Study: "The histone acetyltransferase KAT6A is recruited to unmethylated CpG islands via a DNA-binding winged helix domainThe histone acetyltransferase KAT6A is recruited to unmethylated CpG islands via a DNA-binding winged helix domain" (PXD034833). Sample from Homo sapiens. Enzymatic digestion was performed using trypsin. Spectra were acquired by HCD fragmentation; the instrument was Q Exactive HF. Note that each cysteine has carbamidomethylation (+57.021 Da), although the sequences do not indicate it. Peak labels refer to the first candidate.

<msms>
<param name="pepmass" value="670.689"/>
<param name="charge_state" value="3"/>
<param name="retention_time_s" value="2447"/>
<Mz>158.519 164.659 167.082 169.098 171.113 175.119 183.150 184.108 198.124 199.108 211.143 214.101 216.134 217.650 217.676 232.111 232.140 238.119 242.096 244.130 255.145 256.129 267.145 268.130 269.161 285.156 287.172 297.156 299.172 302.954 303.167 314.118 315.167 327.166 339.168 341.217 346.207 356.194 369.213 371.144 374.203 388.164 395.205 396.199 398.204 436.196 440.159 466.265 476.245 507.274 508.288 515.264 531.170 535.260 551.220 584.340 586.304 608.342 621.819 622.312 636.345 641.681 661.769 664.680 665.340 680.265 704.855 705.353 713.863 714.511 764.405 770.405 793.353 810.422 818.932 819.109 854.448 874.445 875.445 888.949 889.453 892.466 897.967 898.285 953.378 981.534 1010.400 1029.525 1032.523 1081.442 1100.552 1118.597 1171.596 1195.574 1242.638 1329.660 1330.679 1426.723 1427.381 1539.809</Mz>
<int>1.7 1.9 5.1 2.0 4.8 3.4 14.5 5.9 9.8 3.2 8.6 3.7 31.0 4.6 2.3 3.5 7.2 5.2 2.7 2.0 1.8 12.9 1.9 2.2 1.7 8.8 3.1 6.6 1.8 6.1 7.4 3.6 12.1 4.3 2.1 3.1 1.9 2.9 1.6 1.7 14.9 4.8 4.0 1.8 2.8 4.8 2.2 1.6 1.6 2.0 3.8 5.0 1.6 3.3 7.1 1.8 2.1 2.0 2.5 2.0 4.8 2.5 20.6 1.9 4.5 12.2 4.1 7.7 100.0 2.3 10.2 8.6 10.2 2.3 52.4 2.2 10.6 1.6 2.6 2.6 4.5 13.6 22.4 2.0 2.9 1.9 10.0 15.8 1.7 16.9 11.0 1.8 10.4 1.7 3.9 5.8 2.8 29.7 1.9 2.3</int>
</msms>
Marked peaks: 175.12 y1, 232.14 y2, 395.21 y3, 508.29 y4, 636.35 y5, 764.41 y6, 892.47 y7, 1029.53 y8, 515.26 y8++, 1100.55 y9, 1171.60 y10, 586.30 y10++, 1242.64 y11, 621.82 y11++, 1329.66 y12, 665.34 y12++, 1426.72 y13, 713.86 y13++, 1539.81 y14, 770.41 y14++, 818.93 y15++, 854.45 y16++, 897.97 y17++, 641.68 y18+++, 216.13 b2, 303.17 b3, 374.20 b4, 584.34 b6, 981.53 b11, 1118.60 b12, 875.45 y7-NH3, 704.86 y13-H2O++, 705.35 y13-NH3++, 810.42 y15-NH3++, 889.45 y17-NH3++, 198.12 b2-H2O, 199.11 b2-NH3, 285.16 b3-H2O, 356.19 b4-H2O, 346.21 a4, 664.68 p-H2O+++, 169.10 int. AP, 183.15 int. PL-CO, 211.14 int. PL, 238.12 int. SAP-H2O, 256.13 int. SAP, 269.16 int. KSA-H2O, 287.17 int. KSA, 327.17 int. PSAA, 369.21 int. SAPL, 398.20 int. PSAAA, 466.27 int. PLPSA, 535.26 int. PSAAAH
Leading candidate: SKSAPLPSAAAHQQQLYGR
Confidence: almost certain
Competing matches: nothing close
Formula: C87H140N28O27
Theoretical neutral mass: 2009.0443 Da
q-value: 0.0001
From protein: Histone acetyltransferase KAT6A (KAT6A, Q92794)
Position in protein: 1859-1877
Measured neutral mass: 2009.045 Da
Order not fixed by the main ion series: none